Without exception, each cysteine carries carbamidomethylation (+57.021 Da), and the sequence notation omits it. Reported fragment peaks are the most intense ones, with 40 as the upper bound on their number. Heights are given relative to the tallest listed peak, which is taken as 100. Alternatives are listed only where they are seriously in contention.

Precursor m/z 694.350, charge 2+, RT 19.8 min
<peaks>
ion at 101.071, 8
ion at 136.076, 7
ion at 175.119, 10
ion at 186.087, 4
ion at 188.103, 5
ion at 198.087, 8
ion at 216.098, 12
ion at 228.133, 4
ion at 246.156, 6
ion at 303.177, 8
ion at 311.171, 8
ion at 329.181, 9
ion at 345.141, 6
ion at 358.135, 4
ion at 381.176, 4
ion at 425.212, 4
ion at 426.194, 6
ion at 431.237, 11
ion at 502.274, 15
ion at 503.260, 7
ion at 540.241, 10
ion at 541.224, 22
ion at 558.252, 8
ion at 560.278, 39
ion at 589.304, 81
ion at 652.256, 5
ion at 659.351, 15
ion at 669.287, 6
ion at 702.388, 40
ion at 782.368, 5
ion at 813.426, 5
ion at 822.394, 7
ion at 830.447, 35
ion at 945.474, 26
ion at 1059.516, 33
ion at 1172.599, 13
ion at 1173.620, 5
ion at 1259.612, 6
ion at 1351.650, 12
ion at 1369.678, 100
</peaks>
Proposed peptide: QSLNDQISAQQR (0.99)
Elemental formula: C55H94N20O22 | Calculated mass: 1386.6852 Da | Share of listed intensity explained: 64% | Bonds covered: 10 of 11 | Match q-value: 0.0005 | Neutral mass: 1386.685 Da | Order not fixed by the main ion series: Q1-S2
Peak assignments: 101.071 a1 | 175.119 y1 | 188.103 a2 | 198.087 b2-H2O | 216.098 b2 | 228.133 LN internal | 303.177 y2 | 311.171 b3-H2O | 329.181 b3 | 358.135 NDQ internal | 425.212 b4-H2O | 426.194 b4-NH3 | 431.237 y3 | 502.274 y4 | 540.241 b5-H2O | 541.224 b5-NH3 | 558.252 b5 | 589.304 y5 | 669.287 b6-NH3 | 702.388 y6 | 782.368 b7-NH3 | 813.426 y7-NH3 | 830.447 y7 | 945.474 y8 | 1059.516 y9 | 1172.599 y10

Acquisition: Digest: trypsin. Instrument of acquisition: Q Exactive Plus.